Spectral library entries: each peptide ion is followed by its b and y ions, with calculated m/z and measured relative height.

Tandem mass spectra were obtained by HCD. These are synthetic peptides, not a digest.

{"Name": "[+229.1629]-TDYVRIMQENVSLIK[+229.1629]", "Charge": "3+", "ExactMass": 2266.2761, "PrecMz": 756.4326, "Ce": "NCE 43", "mz": [1479.746, 1108.602, 911.527, 902.587, 889.969, 833.427, 789.911, 788.544, 740.377, 708.377, 689.476, 683.355, 618.834, 609.308, 602.444, 554.805, 489.360, 489.285, 446.245, 432.742, 376.276, 331.218], "intensity": [20, 20, 80, 50, 40, 230, 130, 60, 380, 170, 370, 140, 70, 320, 180, 40, 420, 20, 509, 150, 999, 110], "ann": ["b10", "b7", "y13++", "y6", "b13++", "b12++", "b11++", "y5", "b10++", "b4", "y4", "b9++", "b8++", "b3", "y3", "b7++", "y2", "b6++", "b2", "b5++", "y1", "b1"]}

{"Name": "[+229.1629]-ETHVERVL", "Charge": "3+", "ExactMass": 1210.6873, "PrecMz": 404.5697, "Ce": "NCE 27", "mz": [752.441, 696.388, 615.382, 597.319, 540.804, 516.314, 491.269, 460.260, 427.248, 413.219, 387.271, 376.724, 359.213, 348.698, 308.195, 299.163, 231.170, 132.102], "intensity": [20, 10, 999, 420, 20, 909, 40, 669, 180, 50, 100, 490, 230, 90, 80, 719, 20, 50], "ann": ["y6", "b4", "y5", "b3", "b7++", "y4", "b6++", "b2", "y7++", "b5++", "y3", "y6++", "b1", "b4++", "y5++", "b3++", "y2", "y1"]}

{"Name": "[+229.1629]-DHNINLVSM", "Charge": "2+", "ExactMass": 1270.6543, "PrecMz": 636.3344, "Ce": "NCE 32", "mz": [1035.578, 936.510, 823.426, 709.383, 596.299, 561.809, 518.293, 482.256, 468.759, 412.217, 355.195, 345.197, 237.090, 150.058], "intensity": [30, 80, 130, 90, 90, 10, 10, 40, 420, 999, 180, 10, 60, 30], "ann": ["b7", "b6", "b5", "b4", "b3", "b8++", "b7++", "b2", "b6++", "b5++", "b4++", "b1", "y2", "y1"]}

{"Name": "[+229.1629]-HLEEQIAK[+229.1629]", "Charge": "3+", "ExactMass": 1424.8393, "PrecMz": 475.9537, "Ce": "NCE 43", "mz": [866.457, 738.398, 688.456, 609.356, 560.397, 480.313, 447.313, 433.732, 376.276, 369.703, 367.229, 305.182, 240.660, 184.118], "intensity": [40, 140, 10, 250, 170, 300, 899, 20, 390, 130, 999, 200, 50, 60], "ann": ["b5", "b4", "y4", "b3", "y3", "b2", "y2", "b5++", "y1", "b4++", "b1", "b3++", "b2++", "b1++"]}

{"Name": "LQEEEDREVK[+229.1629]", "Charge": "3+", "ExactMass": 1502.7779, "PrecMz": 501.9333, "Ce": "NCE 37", "mz": [695.854, 631.825, 604.387, 567.304, 502.782, 475.344, 438.261, 380.748, 376.276, 242.150], "intensity": [330, 999, 80, 320, 190, 100, 210, 270, 190, 120], "ann": ["y9++", "y8++", "y3", "y7++", "y6++", "y2", "y5++", "y4++", "y1", "b2"]}

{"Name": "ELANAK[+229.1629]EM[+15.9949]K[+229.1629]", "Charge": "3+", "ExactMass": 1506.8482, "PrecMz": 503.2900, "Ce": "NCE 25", "mz": [652.354, 633.368, 597.849, 566.797, 540.828, 523.311, 505.309, 499.251, 493.279, 428.758, 428.214, 376.276, 326.681, 314.171, 262.159, 243.134], "intensity": [529, 999, 659, 20, 669, 340, 859, 70, 40, 70, 50, 470, 100, 80, 50, 280], "ann": ["y3", "y7++", "y6++", "b8++", "y5++", "y2", "y4++", "b5", "b7++", "b6++", "b4", "y1", "y3++", "b3", "y2++", "b2"]}

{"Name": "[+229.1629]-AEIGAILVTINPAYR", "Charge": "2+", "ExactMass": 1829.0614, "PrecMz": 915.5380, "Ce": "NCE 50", "mz": [1046.599, 897.561, 834.447, 784.477, 733.399, 671.393, 620.315, 600.355, 543.334, 506.272, 430.250, 409.219, 338.182, 301.207, 175.119], "intensity": [10, 100, 10, 350, 20, 769, 40, 579, 200, 190, 999, 20, 80, 779, 460], "ann": ["y9", "b7", "y7", "b6", "y6", "b5", "y5", "b4", "b3", "y4", "b2", "y3", "y2", "b1", "y1"]}

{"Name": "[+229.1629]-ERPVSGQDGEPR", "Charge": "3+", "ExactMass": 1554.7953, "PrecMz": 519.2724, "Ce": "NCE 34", "mz": [1041.496, 944.443, 845.375, 758.343, 691.349, 642.823, 599.302, 578.301, 573.263, 549.791, 515.314, 492.277, 458.236, 428.248, 399.737, 359.213, 356.221, 272.172, 258.161, 175.119], "intensity": [20, 10, 40, 30, 30, 999, 10, 150, 40, 440, 10, 30, 180, 10, 10, 10, 10, 879, 30, 80], "ann": ["y10", "y9", "y8", "y7", "b11++", "b10++", "y11++", "b9++", "y5", "b8++", "b2", "b7++", "y4", "b6++", "b5++", "b1", "b4++", "y2", "b2++", "y1"]}

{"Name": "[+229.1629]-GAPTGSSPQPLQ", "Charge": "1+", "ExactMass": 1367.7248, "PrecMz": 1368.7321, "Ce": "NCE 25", "mz": [1222.663, 1109.579, 1082.548, 1012.526, 1011.511, 884.468, 813.410, 787.415, 700.383, 669.357, 613.351, 582.325, 556.329, 455.282, 358.229, 357.213, 287.192], "intensity": [569, 30, 100, 999, 549, 20, 30, 789, 210, 70, 70, 230, 120, 20, 160, 150, 20], "ann": ["b11", "b10", "y11", "b9", "y10", "b8", "y8", "b7", "b6", "y6", "b5", "y5", "b4", "b3", "b2", "y3", "b1"]}

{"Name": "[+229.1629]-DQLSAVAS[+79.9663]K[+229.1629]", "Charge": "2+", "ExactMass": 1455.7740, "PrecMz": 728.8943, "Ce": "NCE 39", "mz": [1112.591, 984.533, 914.514, 843.477, 744.409, 673.372, 586.340, 473.256, 376.276, 345.197], "intensity": [30, 40, 160, 490, 739, 549, 559, 969, 549, 999], "ann": ["y8", "y7", "b7", "b6", "b5", "b4", "b3", "b2", "y1", "b1"]}

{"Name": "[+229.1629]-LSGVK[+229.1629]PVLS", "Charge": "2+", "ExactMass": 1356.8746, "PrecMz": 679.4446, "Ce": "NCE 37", "mz": [1139.755, 1015.635, 943.634, 928.603, 871.581, 772.513, 626.923, 586.376, 570.381, 520.847, 487.308, 472.321, 430.286, 415.255, 343.254, 219.134], "intensity": [20, 270, 110, 140, 30, 280, 629, 380, 999, 130, 180, 679, 210, 70, 360, 40], "ann": ["b7", "y8", "b5", "y7", "y6", "y5", "b8++", "b4", "b7++", "b6++", "b3", "b5++", "b2", "y4", "b1", "y2"]}

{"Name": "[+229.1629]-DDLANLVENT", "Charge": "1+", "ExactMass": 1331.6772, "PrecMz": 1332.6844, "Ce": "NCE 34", "mz": [1213.626, 1099.583, 970.541, 871.472, 758.388, 644.345, 573.308, 460.224, 345.197], "intensity": [70, 180, 360, 739, 999, 440, 360, 739, 150], "ann": ["b9", "b8", "b7", "b6", "b5", "b4", "b3", "b2", "b1"]}